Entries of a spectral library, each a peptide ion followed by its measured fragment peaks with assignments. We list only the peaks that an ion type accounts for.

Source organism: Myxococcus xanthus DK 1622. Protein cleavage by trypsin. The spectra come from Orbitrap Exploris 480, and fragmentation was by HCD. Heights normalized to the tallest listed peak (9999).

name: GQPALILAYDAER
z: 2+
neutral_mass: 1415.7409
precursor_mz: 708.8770
peaks:
- [282.182, 5494, "int PAL"]
- [283.139, 604, "b3"]
- [354.176, 888, "b4"]
- [375.199, 1306, "y3"]
- [395.267, 2632, "int PALI"]
- [467.263, 1605, "b5"]
- [490.226, 1039, "y4"]
- [508.348, 1107, "int PALIL"]
- [579.386, 435, "int PALILA"]
- [580.341, 785, "b6"]
- [616.339, 3617, "y11^2"]
- [653.291, 3401, "y5"]
- [693.425, 394, "b7"]
- [724.327, 6464, "y6"]
- [837.411, 9999, "y7"]
- [950.494, 7424, "y8"]
- [1063.581, 4298, "y9"]
- [1134.617, 1731, "y10"]
- [1231.672, 7856, "y11"]
Match confidence: very high, 99%

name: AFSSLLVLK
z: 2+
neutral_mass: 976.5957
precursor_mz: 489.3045
peaks:
- [260.197, 2259, "y2"]
- [270.145, 762, "int SSL-H2O"]
- [288.158, 721, "int SSL"]
- [306.144, 285, "b3"]
- [314.206, 353, "int SLL"]
- [326.243, 198, "int LLV"]
- [359.266, 1092, "y3"]
- [371.249, 348, "y7-H2O^2"]
- [375.167, 142, "b4-H2O"]
- [401.239, 1725, "int SSLL"]
- [413.276, 330, "int SLLV"]
- [444.782, 570, "y8-H2O^2"]
- [472.355, 803, "y4"]
- [480.300, 349, "prec-H2O^2"]
- [585.435, 756, "y5"]
- [601.342, 131, "b6-H2O"]
- [672.466, 1752, "y6"]
- [700.409, 128, "b7-H2O"]
- [741.486, 334, "y7-H2O"]
- [742.478, 163, "y7-NH3"]
- [759.497, 9999, "y7"]
- [888.556, 272, "y8-H2O"]
- [906.562, 554, "y8"]
Match confidence: very high, 99%

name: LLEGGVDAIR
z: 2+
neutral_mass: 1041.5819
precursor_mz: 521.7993
peaks:
- [359.240, 1130, "y3"]
- [465.259, 340, "y9^2"]
- [474.268, 1416, "y4"]
- [512.793, 452, "prec-H2O^2"]
- [630.358, 963, "y6"]
- [687.378, 5117, "y7"]
- [798.407, 960, "y8-H2O"]
- [816.421, 9999, "y8"]
- [929.505, 1504, "y9"]
Match confidence: very high, 99%

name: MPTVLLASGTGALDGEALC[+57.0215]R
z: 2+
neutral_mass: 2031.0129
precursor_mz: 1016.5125
peaks:
- [298.177, 1370, "int PTV"]
- [329.183, 2139, "int LASG"]
- [330.148, 1493, "b3"]
- [411.204, 2010, "b4-H2O"]
- [411.261, 1980, "int PTVL"]
- [429.217, 2095, "b4"]
- [514.306, 2007, "a5"]
- [524.345, 1609, "int PTVLL"]
- [542.301, 3655, "b5"]
- [595.384, 1569, "int PTVLLA"]
- [655.385, 3062, "b6"]
- [705.335, 3731, "y6"]
- [726.430, 1803, "b7"]
- [820.367, 1296, "y7"]
- [852.462, 2196, "b9-H2O"]
- [933.450, 1488, "y8"]
- [1004.472, 1072, "y9"]
- [1007.511, 1129, "prec-H2O^2"]
- [1061.502, 3278, "y10"]
- [1162.549, 2634, "y11"]
- [1219.571, 5861, "y12"]
- [1306.608, 9917, "y13"]
- [1377.646, 9999, "y14"]
- [1490.725, 5996, "y15"]
- [1603.812, 3740, "y16"]
Match confidence: very high, 99%

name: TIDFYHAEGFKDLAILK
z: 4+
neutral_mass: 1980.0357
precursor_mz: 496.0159
peaks:
- [260.196, 2737, "y2"]
- [372.165, 1341, "int YHA"]
- [400.766, 1282, "y7^2"]
- [502.277, 1744, "y13^3"]
- [502.810, 1506, "y9^2"]
- [557.401, 1952, "y5"]
- [589.646, 5170, "y15^3"]
- [589.976, 9999, "y15^3+i"]
- [602.852, 2402, "y11^2"]
- [671.380, 4226, "y12^2"]
- [672.425, 1957, "y6"]
- [752.909, 3706, "y13^2"]
- [753.415, 4206, "y13^2+i"]
- [1133.647, 1620, "y10"]
Match confidence: very high, 99%